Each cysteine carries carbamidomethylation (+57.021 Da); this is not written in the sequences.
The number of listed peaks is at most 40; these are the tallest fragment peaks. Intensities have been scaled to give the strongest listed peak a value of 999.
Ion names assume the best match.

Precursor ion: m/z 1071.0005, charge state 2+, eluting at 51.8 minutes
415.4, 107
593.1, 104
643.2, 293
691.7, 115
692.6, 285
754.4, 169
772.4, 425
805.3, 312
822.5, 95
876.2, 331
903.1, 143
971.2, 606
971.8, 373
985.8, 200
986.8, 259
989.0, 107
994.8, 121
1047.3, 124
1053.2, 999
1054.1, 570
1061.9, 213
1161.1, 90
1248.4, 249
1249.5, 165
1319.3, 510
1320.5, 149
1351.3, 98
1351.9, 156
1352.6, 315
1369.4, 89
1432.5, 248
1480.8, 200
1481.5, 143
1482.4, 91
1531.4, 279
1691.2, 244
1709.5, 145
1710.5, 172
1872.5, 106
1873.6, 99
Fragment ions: y3+ at 415.4, y5+ at 643.2, y6+ at 772.4, y8+ at 1047.3, y9+ at 1161.1, y10+ at 1248.4, y11+ at 1319.3, y12+ at 1432.5, y13+ at 1531.4, y15++ at 903.1, y16++ at 971.2, b7+ at 822.5, b12+ at 1369.4, b17++ at 994.8, y6-H2O+ at 754.4, b5-NH3+ at 593.1, b7-NH3+ at 805.3, b8-NH3+ at 876.2, b15-NH3+ at 1709.5, p-H2O++ at 1061.9, y10+ isotope at 1249.5, y11+ isotope at 1320.5, b15-NH3+ isotope at 1710.5
Interpretation: QAHLCVLASNCDEPMYVK(+6)
Chance of being right: 99%
Competing matches: n/a
Modifications: a heavy SILAC label on K18 | Chemical formula: C84[13C]6H143N25O29S3 | Bonds covered: 12 of 17 | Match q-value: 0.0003

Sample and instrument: In terms of species, the sample is from Mus musculus. Experimental condition: strain: TtT/GF; material: cultured cells; silac mix: vehicle (light) and SB431542 TGFβ receptor I inhibitor (heavy); fraction: fraction 8. The digesting enzyme was trypsin. Data acquired on LTQ Orbitrap. Fragment m/z values are accurate only to about 0.5.